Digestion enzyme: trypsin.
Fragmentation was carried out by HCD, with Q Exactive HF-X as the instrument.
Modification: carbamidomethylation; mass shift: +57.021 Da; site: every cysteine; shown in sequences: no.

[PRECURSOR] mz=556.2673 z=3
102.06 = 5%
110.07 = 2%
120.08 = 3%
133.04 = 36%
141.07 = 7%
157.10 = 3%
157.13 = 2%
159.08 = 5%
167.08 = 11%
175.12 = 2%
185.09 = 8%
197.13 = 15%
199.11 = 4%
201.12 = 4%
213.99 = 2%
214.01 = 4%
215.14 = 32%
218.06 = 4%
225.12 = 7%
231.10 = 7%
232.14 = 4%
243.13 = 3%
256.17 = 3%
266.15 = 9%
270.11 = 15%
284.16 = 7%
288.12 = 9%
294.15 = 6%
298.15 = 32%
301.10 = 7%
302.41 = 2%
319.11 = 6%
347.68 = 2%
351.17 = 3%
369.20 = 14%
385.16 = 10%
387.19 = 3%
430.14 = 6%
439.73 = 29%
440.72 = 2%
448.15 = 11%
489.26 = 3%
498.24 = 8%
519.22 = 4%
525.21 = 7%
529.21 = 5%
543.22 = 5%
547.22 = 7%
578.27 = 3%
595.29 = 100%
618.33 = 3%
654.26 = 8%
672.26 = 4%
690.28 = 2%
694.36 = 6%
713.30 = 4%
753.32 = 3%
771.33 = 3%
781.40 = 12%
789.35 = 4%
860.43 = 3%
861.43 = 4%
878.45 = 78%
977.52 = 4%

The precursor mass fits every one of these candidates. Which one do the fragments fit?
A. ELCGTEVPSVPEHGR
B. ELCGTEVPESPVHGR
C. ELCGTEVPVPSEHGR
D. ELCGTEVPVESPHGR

Answer: A
Ion matches (b and y): 15 for A, 11 for B, 12 for C and 11 for D.

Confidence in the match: secure, 99%
Assignments: 102.06 a1; 110.07 immonium H; 133.04 immonium C(cam); 141.07 internal-GT-H2O; 157.10 internal-PS-CO; 159.08 internal-GT; 167.08 internal-PS-H2O; 175.12 y1; 185.09 internal-PS; 197.13 internal-VP; 215.14 a2; 218.06 internal-CG; 225.12 b2-H2O; 231.10 internal-TE; 232.14 y2; 243.13 b2; 266.15 internal-VPS-H2O; 270.11 internal-GTE-H2O; 284.16 internal-VPS; 288.12 internal-GTE; 298.15 y5++; 301.10 internal-CGT-H2O; 319.11 internal-CGT; 369.20 y3; 385.16 b3-H2O; 387.19 internal-GTEV; 439.73 y8++; 448.15 internal-CGTE; 489.26 y9++; 498.24 y4; 543.22 b5-H2O; 578.27 y5-NH3; 595.29 y5; 672.26 b6-H2O; 690.28 b6; 694.36 y6; 771.33 b7-H2O; 781.40 y7; 789.35 b7; 860.43 y8-H2O; 878.45 y8; 977.52 y9